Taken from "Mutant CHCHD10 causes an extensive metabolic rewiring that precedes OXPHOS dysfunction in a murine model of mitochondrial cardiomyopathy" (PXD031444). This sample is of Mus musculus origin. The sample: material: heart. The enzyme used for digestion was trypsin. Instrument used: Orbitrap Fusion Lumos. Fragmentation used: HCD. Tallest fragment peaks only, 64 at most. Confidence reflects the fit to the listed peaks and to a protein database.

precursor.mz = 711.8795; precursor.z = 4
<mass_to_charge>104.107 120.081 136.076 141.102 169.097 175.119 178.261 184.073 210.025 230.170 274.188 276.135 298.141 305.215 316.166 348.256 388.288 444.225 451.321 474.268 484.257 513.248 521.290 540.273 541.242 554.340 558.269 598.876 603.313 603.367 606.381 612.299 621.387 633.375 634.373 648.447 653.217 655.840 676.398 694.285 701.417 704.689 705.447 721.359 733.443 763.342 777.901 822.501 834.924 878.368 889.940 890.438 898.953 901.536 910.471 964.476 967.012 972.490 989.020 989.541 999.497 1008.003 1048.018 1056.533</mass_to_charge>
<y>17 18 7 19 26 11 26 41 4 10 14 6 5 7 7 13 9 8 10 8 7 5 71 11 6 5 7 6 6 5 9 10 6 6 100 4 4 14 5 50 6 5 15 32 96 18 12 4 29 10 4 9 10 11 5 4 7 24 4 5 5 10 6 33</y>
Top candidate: [TMTpro]-TDLVPAFQNLMK[TMTpro]DC[Carbamidomethyl]EAEVR
Chance of being right: 0.99
PTMs: a TMTpro tag on the N-terminus, a TMTpro tag on K12 and carbamidomethylation on C14; Precursor error: +2.9 ppm; Explained intensity: 68%; Cleavages seen: 16 of 18; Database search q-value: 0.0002; Protein's organism: Mus musculus; Neutral mass: 2843.489 Da; Residues the ladder does not order: T1-D2, A16-E17
Annotation:
175.119	y1
274.188	y2
474.268	y4
603.313	y5
763.342	y6
878.368	y7
655.840	y8^2
721.359	y9^2
777.901	y10^2
834.924	y11^2
898.953	y12^2
972.490	y13^2
1008.003	y14^2
1056.533	y15^2
704.689	y15^3
521.290	b2
634.373	b3
733.443	b4
901.536	b6
889.940	y12-H2O^2
890.438	y12-NH3^2
999.497	y14-NH3^2
1048.018	y15-NH3^2
606.381	a3
705.447	a4
141.102	PA-CO internal
169.097	PA internal
276.135	FQ internal
316.166	PAF internal
444.225	PAFQ internal
558.269	PAFQN internal
120.081	imm(F)
305.215	tag ion